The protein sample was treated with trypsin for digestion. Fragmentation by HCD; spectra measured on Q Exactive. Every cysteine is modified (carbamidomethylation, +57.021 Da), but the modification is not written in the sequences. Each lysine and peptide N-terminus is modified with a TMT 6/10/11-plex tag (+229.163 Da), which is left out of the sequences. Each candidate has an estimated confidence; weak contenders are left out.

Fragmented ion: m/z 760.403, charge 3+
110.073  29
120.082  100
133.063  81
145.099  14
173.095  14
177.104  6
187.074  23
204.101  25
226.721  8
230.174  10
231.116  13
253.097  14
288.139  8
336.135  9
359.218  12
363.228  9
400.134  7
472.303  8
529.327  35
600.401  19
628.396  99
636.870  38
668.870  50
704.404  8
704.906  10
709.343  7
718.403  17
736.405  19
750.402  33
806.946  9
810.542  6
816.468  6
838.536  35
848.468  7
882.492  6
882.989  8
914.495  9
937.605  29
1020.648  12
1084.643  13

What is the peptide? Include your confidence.
ELGVPIVM[Oxidation]HDYLTGGFTAN
Confidence: secure, 99%

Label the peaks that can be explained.
Imm-F = 120.082; b4 = 628.396; y1 = 133.063; b10^2 = 668.870; b6 = 838.536; b3 = 529.327; b11^2 = 750.402; Imm-H = 110.073; b7 = 937.605; y2 = 204.101; y2-NH3 = 187.074; a4 = 600.401; internal TA-CO = 145.099; internal TA = 173.095; internal HD = 253.097; b8 = 1084.643; b1 = 359.218; b8-CH4SO = 1020.648; cleaved tag = 230.174; b12^2 = 806.946; b15^2 = 914.495; b2 = 472.303; b13-H2O^2 = 848.468; internal M[Oxidation]HD = 400.134; internal PIVM[Oxidation]HD = 709.343; a6 = 810.542

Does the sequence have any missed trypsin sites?
No, none.

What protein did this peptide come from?
Ribulose bisphosphate carboxylase large chain (rbcL, O03042), residues 259 to 277 (shared; other genes: 2).

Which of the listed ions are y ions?
y1 and y2.